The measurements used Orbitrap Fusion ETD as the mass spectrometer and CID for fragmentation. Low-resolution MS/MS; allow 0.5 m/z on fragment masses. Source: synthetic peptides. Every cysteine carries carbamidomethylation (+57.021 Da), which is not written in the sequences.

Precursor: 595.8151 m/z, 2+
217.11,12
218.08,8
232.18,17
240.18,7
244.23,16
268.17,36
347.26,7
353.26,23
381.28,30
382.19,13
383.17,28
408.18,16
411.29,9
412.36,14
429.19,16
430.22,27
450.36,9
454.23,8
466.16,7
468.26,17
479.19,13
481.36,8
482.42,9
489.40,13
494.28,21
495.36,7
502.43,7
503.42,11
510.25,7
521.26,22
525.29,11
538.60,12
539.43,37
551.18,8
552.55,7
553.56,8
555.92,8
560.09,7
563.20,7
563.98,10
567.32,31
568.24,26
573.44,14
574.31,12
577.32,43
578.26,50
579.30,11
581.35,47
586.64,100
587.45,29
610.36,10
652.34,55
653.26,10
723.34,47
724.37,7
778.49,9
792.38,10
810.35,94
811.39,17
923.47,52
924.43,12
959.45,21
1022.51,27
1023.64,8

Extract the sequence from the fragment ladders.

The precursor, m/z 595.8151 with charge state 2+, has neutral mass 1189.616 Da.

Starting from water plus a proton (19.018), the y series reads from the C-terminus:
y2 232.18: +213.16 = a gap that may be G + R, or N + V (this step gives no order)
y3 347.26: +115.08 = D
y4 494.28: +147.02 = F
y5 581.35: +87.07 = S
y6 652.34: +70.99 = A
y7 723.34: +71.00 = A
y8 810.35: +87.01 = S
y9 923.47: +113.12 = L/I
y10 1022.51: +99.04 = V
Beyond the last y ion, up to the whole peptide (MH+): 168.11 = a gap that may be A + P (this step gives no order)

b series | from N-terminus | start H+ (1.007):
b? 268.17: +267.16 = a stretch of undetermined residues
b? 381.28: +113.11 = L/I
b? 468.26: +86.98 = S
b? 539.43: +71.17 = A
b? 610.36: +70.93 = A
b? 959.45: +349.09 = a gap that may be W + Y (this step gives no order)
Gap between the last b ion and the whole peptide (MH+, less water): 213.16 = a gap that may be G + R, or N + V (this step gives no order)

Putting the steps together: [168.11 Da]VLSAASFD[213.16 Da]. This is not a full sequence. Read L as L or I.

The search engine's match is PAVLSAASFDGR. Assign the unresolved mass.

- PA: calculated 168.090, observed 168.11
- GR: calculated 213.123, observed 213.16
Its calculated mass is 1189.609 Da, and the precursor gives 1189.616.

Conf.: 0.99
Marked peaks: 232.18 y2 | 240.18 a3 | 268.17 b3 | 347.26 y3 | 353.26 a4 | 381.28 b4 | 450.36 b5-H2O | 468.26 b5 | 494.28 y4 | 495.36 y4 isotope | 521.26 b6-H2O | 539.43 b6 | 563.20 y5-H2O | 581.35 y5 | 586.64 p-H2O^2+ | 610.36 b7 | 652.34 y6 | 653.26 y6 isotope | 723.34 y7 | 724.37 y7 isotope | 792.38 y8-H2O | 810.35 y8 | 811.39 y8 isotope | 923.47 y9 | 924.43 y9 isotope | 959.45 b10 | 1022.51 y10 | 1023.64 y10 isotope